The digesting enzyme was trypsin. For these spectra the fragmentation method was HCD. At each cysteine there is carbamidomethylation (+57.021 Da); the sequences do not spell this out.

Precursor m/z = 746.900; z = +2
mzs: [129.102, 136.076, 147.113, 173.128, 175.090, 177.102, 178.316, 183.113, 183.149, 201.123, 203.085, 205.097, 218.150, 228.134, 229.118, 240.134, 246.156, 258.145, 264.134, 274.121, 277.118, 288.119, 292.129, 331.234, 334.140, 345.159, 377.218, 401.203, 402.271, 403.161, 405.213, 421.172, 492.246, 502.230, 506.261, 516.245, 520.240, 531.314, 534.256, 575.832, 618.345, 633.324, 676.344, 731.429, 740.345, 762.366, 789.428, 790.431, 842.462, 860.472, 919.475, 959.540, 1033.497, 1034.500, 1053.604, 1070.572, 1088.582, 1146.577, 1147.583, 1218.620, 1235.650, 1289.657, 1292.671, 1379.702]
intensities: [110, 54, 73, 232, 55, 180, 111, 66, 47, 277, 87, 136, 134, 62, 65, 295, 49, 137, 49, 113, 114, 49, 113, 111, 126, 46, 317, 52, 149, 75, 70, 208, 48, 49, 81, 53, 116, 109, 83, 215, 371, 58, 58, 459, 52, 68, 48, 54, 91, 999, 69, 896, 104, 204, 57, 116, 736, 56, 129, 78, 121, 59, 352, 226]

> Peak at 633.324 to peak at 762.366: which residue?
The gap equals 129.042 and corresponds to glutamate (E), which has a residue mass of 129.043.

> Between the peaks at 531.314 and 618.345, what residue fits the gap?
The gap equals 87.031 and corresponds to serine (S), which has a residue mass of 87.032.

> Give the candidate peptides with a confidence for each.
LSGFEVELSEALAK, probability 99%

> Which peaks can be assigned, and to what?
129.10 y1-H2O | 147.11 y1 | 173.13 a2 | 177.10 int. GF-CO | 183.11 b2-H2O | 201.12 b2 | 205.10 int. GF | 218.15 y2 | 229.12 int. EV | 240.13 b3-H2O | 258.15 b3 | 277.12 int. FE | 288.12 int. SEA | 292.13 int. SGF | 331.23 y3 | 334.14 int. GFE | 377.22 a4 | 401.20 int. LSEA | 402.27 y4 | 405.21 b4 | 421.17 int. SGFE | 506.26 a5 | 516.25 b5-H2O | 531.31 y5 | 534.26 b5 | 618.35 y6 | 633.32 b6 | 731.43 y7 | 762.37 b7 | 842.46 y8-H2O | 860.47 y8 | 959.54 y9 | 1070.57 y10-H2O | 1088.58 y10 | 1218.62 y11-NH3 | 1235.65 y11 | 1292.67 y12 | 1379.70 y13

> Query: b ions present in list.
b2, b3, b4, b5, b6 and b7.

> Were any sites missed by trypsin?
No site was missed.